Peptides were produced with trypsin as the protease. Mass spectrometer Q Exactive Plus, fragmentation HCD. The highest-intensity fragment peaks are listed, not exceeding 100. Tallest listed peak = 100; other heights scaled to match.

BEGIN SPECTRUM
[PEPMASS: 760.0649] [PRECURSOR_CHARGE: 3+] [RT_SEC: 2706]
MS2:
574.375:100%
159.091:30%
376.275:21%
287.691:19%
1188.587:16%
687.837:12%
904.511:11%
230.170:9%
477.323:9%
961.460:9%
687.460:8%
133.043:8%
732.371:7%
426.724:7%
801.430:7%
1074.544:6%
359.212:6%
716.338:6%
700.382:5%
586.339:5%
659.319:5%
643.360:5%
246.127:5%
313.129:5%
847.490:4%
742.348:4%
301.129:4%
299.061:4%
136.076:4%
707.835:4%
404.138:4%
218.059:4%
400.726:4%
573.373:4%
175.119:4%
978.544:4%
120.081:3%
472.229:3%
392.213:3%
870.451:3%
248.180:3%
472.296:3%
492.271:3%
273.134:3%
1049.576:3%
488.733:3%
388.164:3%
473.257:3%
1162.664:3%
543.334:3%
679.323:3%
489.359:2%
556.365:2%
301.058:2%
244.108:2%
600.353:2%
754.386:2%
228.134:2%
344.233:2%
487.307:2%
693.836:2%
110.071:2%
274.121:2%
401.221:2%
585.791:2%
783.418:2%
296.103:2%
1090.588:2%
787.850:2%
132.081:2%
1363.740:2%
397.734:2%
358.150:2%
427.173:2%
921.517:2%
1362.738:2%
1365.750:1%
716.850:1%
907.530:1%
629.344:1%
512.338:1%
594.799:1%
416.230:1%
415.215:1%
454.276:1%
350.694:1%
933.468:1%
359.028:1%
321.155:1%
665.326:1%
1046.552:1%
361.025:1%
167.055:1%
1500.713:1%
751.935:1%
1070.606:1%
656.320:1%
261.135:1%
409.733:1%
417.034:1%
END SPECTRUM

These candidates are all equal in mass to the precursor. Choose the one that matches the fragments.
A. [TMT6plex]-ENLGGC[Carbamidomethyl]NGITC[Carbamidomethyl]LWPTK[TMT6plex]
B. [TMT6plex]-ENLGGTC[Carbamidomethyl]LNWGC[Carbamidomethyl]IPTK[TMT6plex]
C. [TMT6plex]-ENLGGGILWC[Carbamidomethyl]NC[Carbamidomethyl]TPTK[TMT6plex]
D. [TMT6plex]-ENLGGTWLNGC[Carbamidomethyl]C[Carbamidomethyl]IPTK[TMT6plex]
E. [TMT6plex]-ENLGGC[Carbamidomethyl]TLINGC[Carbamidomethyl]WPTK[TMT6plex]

B
The b and y ion matches total 9 for A, 18 for B, 9 for C, 13 for D and 11 for E.

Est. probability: 99%
Marked peaks: [(133.043, "Imm-C(cam)"), (159.091, "Imm-W"), (218.059, "GC[Carbamidomethyl] internal"), (228.134, "NL internal"), (230.170, "tag ion"), (244.108, "WG internal"), (246.127, "C[Carbamidomethyl]L-CO internal"), (273.134, "NW-CO internal"), (274.121, "C[Carbamidomethyl]L internal"), (287.691, "y3 2+"), (301.129, "NW internal"), (344.233, "y4 2+"), (358.150, "NWG internal"), (359.212, "b1"), (376.275, "y1"), (388.164, "C[Carbamidomethyl]LN internal"), (404.138, "WGC[Carbamidomethyl] internal"), (473.257, "b2"), (477.323, "y2"), (556.365, "y3-H2O"), (574.375, "y3"), (586.339, "b3"), (643.360, "b4"), (687.460, "y4"), (700.382, "b5"), (754.386, "parent-NH3 3+"), (783.418, "b6-H2O"), (801.430, "b6"), (847.490, "y5"), (904.511, "y6"), (933.468, "a7"), (961.460, "b7"), (1046.552, "a8"), (1074.544, "b8"), (1090.588, "y7"), (1188.587, "b9")]
Likely co-fragmented peptide: [TMT6plex]-EIAGPPLYLYR (2+, m/z 760.94): y1 175.119, b2 472.296, b3 543.334, b4 600.353, y7 921.517, y8 978.544, y9 1049.576, b8 1070.606, y10 1162.664